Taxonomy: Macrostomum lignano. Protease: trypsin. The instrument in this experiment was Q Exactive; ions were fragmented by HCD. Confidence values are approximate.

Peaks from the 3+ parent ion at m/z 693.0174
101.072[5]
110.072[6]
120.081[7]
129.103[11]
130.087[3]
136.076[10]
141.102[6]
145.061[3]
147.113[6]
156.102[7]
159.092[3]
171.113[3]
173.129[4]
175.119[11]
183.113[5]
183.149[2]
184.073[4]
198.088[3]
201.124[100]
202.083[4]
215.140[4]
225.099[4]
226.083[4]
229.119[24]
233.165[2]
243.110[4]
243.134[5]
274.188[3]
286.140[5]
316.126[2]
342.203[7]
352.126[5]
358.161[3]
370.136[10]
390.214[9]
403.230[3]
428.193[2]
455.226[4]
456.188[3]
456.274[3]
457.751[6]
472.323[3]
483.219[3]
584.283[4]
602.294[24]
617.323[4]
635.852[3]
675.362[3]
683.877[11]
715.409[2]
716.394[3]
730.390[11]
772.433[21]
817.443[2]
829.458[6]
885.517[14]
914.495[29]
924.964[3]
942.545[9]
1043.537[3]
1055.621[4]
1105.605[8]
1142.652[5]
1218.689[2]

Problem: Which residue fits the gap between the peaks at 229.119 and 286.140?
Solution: The spacing comes out at 57.021. That corresponds to glycine (G), residue mass 57.021.

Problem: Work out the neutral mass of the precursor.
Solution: M = (m/z − 1.00728) × 3 = 2076.030 Da.

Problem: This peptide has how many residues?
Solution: Number of residues: 19.

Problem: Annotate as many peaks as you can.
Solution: 147.11 y1 | 390.21 y3 | 602.29 y5 | 730.39 y6 | 829.46 y7 | 942.55 y8 | 1105.61 y9 | 1218.69 y10 | 924.96 y17^2+ | 229.12 b2 | 286.14 b3 | 129.10 y1-H2O | 130.09 y1-NH3 | 584.28 y5-H2O | 201.12 a2 | 145.06 int(GS) | 171.11 int(IG) | 184.07 int(NS-H2O) | 202.08 int(NS) | 316.13 int(NSN) | 456.19 int(PDGW) | 136.08 immonium Y | 159.09 immonium W

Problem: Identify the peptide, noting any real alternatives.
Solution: DIGSGNSNNLYLVKPDGWK (secure, 99%)

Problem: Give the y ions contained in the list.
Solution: y1, y3, y5, y6, y7, y8, y9, y10 and y17.

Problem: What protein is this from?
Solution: proteasome endopeptidase complex (BOX15_Mlig028649g3, A0A267DC85), residues 229 to 247; number of other genes with the same peptide: 5.